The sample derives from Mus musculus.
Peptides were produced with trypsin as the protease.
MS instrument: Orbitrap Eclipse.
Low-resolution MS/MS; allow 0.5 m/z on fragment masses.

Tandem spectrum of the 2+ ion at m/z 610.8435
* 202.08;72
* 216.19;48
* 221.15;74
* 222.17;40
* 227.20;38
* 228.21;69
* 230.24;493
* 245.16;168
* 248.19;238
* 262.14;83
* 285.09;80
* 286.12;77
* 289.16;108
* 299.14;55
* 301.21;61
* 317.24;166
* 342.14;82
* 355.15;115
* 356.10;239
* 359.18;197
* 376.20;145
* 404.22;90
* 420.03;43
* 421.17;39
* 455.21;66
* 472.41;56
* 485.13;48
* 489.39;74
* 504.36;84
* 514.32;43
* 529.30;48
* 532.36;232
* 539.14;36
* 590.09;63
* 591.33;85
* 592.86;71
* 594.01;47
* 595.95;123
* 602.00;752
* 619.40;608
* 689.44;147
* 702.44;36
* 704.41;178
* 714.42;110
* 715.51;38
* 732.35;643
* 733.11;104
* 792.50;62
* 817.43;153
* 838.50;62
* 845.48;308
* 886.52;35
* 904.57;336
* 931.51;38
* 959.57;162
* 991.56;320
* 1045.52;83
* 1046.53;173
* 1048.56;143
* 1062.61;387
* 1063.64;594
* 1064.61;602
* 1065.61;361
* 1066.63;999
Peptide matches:
#1 [TMT6plex]-SSQSLLNSR (confidence 99%)
Mods: a TMT 6/10/11-plex tag on the N-terminus; Intensity explained: 45%; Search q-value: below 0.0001; Neutral mass: 1219.672 Da
Fragment matches: 602.00 = parent-H2O 2+ | 732.35 = b5 | 619.40 = b4 | 904.57 = y8 | 845.48 = b6 | 532.36 = b3 | 359.18 = y3-NH3 | 704.41 = a5 | 1046.53 = b8 | 245.16 = y2-NH3 or y4 2+ | 317.24 = b1 | 959.57 = b7 | 817.43 = y7 | 689.44 = y6 | 376.20 = y3 | 714.42 = b5-H2O | 289.16 = a1 | 404.22 = b2 | 591.33 = a4 | 504.36 = a3 | 262.14 = y2 | 489.39 = y4 | 514.32 = b3-H2O | 931.51 = a7 | 886.52 = y8-H2O